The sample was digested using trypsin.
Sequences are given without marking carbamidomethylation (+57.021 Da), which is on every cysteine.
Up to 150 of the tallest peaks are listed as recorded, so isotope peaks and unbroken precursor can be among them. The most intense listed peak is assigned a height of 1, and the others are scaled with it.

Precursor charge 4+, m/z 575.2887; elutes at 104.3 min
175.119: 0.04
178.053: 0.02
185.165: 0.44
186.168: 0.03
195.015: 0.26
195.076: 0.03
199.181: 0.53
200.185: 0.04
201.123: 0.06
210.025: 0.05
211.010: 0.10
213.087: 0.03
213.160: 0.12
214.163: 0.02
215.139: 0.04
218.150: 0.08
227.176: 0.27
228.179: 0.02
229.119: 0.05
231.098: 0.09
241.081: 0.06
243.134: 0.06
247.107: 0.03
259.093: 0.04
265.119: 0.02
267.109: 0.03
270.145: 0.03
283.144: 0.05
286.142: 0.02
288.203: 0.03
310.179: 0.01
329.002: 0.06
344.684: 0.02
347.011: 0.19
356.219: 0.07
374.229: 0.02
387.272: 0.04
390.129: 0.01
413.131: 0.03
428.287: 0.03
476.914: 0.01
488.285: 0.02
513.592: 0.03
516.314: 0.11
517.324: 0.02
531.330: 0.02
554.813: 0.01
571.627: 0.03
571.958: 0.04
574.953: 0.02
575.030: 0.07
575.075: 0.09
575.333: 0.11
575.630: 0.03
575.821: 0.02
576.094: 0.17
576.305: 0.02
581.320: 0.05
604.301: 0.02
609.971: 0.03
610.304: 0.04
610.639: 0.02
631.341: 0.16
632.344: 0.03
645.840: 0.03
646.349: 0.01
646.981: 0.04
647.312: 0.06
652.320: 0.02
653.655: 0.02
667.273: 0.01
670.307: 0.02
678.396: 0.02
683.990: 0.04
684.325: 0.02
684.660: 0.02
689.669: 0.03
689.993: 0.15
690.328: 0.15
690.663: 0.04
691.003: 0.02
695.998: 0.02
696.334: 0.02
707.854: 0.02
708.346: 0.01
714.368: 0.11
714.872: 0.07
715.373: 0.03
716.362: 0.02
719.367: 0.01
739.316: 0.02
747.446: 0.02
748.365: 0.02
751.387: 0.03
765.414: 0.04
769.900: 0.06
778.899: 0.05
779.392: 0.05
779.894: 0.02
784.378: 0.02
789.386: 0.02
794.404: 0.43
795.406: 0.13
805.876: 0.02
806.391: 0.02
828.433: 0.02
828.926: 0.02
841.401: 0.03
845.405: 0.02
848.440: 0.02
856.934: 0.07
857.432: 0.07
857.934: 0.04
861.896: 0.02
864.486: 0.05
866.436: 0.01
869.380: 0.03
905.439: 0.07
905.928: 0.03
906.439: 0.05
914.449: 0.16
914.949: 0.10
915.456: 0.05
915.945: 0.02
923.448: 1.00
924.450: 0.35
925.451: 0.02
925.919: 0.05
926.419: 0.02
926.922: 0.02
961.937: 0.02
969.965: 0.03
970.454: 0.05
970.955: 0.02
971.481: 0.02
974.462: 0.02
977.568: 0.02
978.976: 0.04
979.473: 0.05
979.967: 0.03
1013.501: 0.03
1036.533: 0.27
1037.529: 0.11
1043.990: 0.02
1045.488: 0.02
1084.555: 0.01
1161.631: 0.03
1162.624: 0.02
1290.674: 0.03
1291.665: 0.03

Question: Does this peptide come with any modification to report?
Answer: Yes, it carries deamidation on N5.

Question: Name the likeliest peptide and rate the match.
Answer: {"LVEEN[Deamidated]GVEHEGELDRYPLAK": "98%"}

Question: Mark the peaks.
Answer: a2 185.17 | a2 isotope 186.17 | y2-NH3 201.12 | b2 213.16 | b2 isotope 214.16 | y2 218.15 | int. GVE 286.14 | y6++ 374.23 | y4 428.29 | y8++ 488.29 | y15+++ 571.63 | y15+++ isotope 571.96 | y10++ 581.32 | y16+++ 609.97 | y16+++ isotope 610.30 | y16+++ 2nd isotope 610.64 | y11++ 645.84 | y18+++ 696.00 | y18+++ isotope 696.33 | y12++ 714.37 | y12++ isotope 714.87 | y12++ 2nd isotope 715.37 | y6 747.45 | y13++ 778.90 | y14++ 828.43 | y15++ 856.93 | y15++ isotope 857.43 | y15++ 2nd isotope 857.93 | y16-H2O++ 905.44 | y16-NH3++ 905.93 | y16++ 914.45 | y16++ isotope 914.95 | y16++ 2nd isotope 915.46 | y17-H2O++ 969.97 | y17-NH3++ 970.45 | y17-NH3++ isotope 970.96 | y17++ 978.98 | y17++ isotope 979.47 | y17++ 2nd isotope 979.97 | y10 1161.63 | y11 1290.67

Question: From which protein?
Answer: DNA-directed RNA polymerase subunit beta (rpoB, Q932F8), residues 694 to 713.

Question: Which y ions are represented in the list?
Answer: y2, y4, y6, y8, y10, y11, y12, y13, y14, y15, y16, y17 and y18.

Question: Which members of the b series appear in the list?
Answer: b2.

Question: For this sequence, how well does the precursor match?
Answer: Computed m/z 575.2867, giving +3.5 ppm error.